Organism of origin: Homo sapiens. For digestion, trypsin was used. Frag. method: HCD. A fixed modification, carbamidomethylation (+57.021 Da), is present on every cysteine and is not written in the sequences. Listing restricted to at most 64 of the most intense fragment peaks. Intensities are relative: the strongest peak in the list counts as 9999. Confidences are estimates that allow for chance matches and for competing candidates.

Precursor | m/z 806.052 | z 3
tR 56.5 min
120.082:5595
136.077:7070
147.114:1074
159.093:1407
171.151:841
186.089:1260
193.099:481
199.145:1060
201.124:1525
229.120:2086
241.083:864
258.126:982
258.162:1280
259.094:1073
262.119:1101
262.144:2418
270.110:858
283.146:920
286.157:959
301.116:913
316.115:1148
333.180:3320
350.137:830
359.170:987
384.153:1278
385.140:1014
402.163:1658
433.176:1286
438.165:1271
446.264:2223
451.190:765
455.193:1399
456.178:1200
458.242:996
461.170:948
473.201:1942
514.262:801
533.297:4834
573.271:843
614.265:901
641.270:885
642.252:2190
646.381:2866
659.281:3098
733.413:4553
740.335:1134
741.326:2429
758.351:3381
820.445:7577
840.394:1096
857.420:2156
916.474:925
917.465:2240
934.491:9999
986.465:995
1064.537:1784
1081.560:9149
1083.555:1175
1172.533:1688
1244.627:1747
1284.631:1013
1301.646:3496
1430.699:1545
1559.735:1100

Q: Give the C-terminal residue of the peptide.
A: The residue is lysine (K).

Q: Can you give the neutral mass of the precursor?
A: It is 2415.134 Da, since (m/z − 1.00728) × 3 gives that value.

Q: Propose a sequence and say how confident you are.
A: ANDTAWVVEEGYFNSSLSLADK (99%)

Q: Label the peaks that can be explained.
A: 120.08: imm F, 136.08: imm Y, 147.11: y1, 159.09: imm W, 171.15: internal-VV-CO, 186.09: b2, 199.15: internal-VV, 201.12: internal-SL, 229.12: internal-VE, 241.08: internal-EE-H2O, 258.13: internal-AW, 258.16: internal-WV-CO, 259.09: internal-EE, 262.12: internal-FN, 262.14: y2, 286.16: internal-WV, 301.12: b3, 316.12: internal-EEG, 333.18: y3, 350.14: internal-EGY, 384.15: b4-H2O, 385.14: b4-NH3, 402.16: b4, 446.26: y4, 455.19: b5-H2O, 456.18: b5-NH3, 458.24: internal-TAWV, 473.20: b5, 533.30: y5, 641.27: b6-H2O, 642.25: b6-NH3, 646.38: y6, 659.28: b6, 733.41: y7, 740.34: b7-H2O, 741.33: b7-NH3, 758.35: b7, 820.45: y8, 840.39: b8-NH3, 857.42: b8, 916.47: y9-H2O, 917.47: y9-NH3, 934.49: y9, 986.47: b9, 1064.54: y10-NH3, 1081.56: y10, 1172.53: b11, 1244.63: y11, 1284.63: y12-NH3, 1301.65: y12, 1430.70: y13, 1559.74: y14

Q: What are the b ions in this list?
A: b2, b3, b4, b5, b6, b7, b8, b9 and b11.

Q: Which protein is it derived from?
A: Arrestin domain-containing protein 1 (ARRDC1, Q8N5I2), residues 55 to 76.

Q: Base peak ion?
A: At m/z 934.491 the ion is y9, which denotes the last 9 residues (NSSLSLADK), charge 1+.